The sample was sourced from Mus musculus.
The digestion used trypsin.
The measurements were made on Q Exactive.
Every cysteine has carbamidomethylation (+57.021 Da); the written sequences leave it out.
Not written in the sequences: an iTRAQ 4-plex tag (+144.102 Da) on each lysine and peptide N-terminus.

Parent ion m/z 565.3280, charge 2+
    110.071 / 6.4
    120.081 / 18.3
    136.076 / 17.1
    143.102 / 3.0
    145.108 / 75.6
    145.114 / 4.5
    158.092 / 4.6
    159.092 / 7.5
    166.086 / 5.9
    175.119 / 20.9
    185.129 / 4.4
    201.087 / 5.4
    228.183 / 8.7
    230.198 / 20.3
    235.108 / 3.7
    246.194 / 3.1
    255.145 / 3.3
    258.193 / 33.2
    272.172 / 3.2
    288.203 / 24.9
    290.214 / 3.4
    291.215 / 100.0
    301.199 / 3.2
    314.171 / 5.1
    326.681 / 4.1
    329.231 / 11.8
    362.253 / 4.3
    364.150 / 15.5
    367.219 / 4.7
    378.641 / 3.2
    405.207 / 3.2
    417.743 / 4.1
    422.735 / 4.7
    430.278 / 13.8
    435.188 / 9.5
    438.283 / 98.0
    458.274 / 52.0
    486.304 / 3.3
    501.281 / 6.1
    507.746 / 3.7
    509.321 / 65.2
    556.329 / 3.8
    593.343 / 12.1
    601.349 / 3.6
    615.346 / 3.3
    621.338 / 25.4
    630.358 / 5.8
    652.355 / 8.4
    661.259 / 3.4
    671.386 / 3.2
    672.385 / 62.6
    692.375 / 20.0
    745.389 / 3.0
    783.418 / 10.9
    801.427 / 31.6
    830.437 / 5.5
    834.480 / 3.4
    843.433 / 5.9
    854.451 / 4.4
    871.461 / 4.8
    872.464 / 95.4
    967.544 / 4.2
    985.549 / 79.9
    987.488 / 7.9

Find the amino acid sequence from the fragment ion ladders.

For the precursor at m/z 565.3280 in charge state 2+, the neutral mass is 1128.641 Da.

The y series goes from the C-terminus, and its starting value is water plus a proton (19.018):
y1 291.215: +272.197 = K(+144.10)
y2 438.283: +147.068 = F
y3 509.321: +71.038 = A
y4 672.385: +163.064 = Y
y5 801.427: +129.042 = E
y6 872.464: +71.037 = A
From the last y ion to the whole peptide (MH+): 257.18 = L/I with the terminal +144.10

From the N-terminus, the b series, with one proton (1.007) as its origin:
b1 258.193: +257.186 = L/I with the terminal +144.10
b2 329.231: +71.038 = A
b3 458.274: +129.043 = E
b4 621.338: +163.064 = Y
b5 692.375: +71.037 = A
The last b ion falls 419.26 short of MH+ minus water, which corresponds to a gap that fits F + K(+144.10) (order open)

Peptide matched to the spectrum: IAEYAFK, computed mass 1128.642 Da. Caveat: nothing in these steps tells L from I.

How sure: very strong, 99%
Annotated peaks: y1 = 291.215; y2 = 438.283; y6 = 872.464; whole tag = 145.108; y3 = 509.321; y4 = 672.385; b3 = 458.274; b1 = 258.193; y5 = 801.427; b4 = 621.338; a1 = 230.198; b5 = 692.375; F immonium = 120.081; Y immonium = 136.076; int(AEY) = 364.150; a3 = 430.278; a4 = 593.343; b2 = 329.231; y5-H2O = 783.418; int(AEYA) = 435.188; int(AE) = 201.087; y6-H2O = 854.451; prec-H2O 2+ = 556.329; int(YA) = 235.108